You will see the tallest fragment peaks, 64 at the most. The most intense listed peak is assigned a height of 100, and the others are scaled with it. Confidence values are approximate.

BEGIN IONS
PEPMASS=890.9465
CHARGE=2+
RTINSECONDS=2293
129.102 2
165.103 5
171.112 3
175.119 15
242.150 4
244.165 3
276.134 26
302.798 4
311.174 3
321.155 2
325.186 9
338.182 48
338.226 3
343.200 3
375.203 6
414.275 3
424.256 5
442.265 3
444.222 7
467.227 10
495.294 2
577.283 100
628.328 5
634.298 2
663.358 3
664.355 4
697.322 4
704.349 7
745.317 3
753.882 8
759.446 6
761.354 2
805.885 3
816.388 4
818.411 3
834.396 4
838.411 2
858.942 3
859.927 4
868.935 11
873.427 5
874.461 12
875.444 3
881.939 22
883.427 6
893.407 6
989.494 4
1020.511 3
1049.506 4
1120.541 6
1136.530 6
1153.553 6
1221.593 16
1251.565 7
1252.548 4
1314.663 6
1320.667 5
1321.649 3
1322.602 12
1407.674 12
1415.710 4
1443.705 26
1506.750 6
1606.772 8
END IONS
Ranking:
#1 LGATVADSGVGRTEEYR [99%]
Mods: none
Theoretical neutral mass: 1779.8751 Da
Matched intensity: 62%
Organism: Mus musculus
Order not shown by the fragments: A6-D7, S8-R12, T13-E14
Matched peaks: 175.119 = y1, 338.182 = y2, 467.227 = y3, 697.322 = y5, 1153.553 = y10, 577.283 = y10++, 805.885 = y15++, 834.396 = y16++, 171.112 = b2, 242.150 = b3, 343.200 = b4, 442.265 = b5, 628.328 = b7, 1314.663 = b14, 1443.705 = b15, 1606.772 = b16, 321.155 = y2-NH3, 893.407 = y7-NH3, 1049.506 = y9-NH3, 1136.530 = y10-NH3, 1251.565 = y11-NH3, 1322.602 = y12-NH3, 325.186 = b4-H2O, 424.256 = b5-H2O, 495.294 = b6-H2O, 1415.710 = a15, 881.939 = precursor-H2O++, 444.222 = int GRTE

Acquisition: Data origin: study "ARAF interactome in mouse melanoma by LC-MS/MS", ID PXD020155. The biological material was derived from Mus musculus. Experimental condition: strain: NRAS-mutated mouse melanoma cells; material: cultured melanoma cells; medium: HAM F-12 with 10% fetal bovine serum; extract: anti-ARAF immunoprecipitation, on-bead tryptic digest. Peptides were produced with trypsin as the protease. Instrument: Q Exactive HF-X, HCD.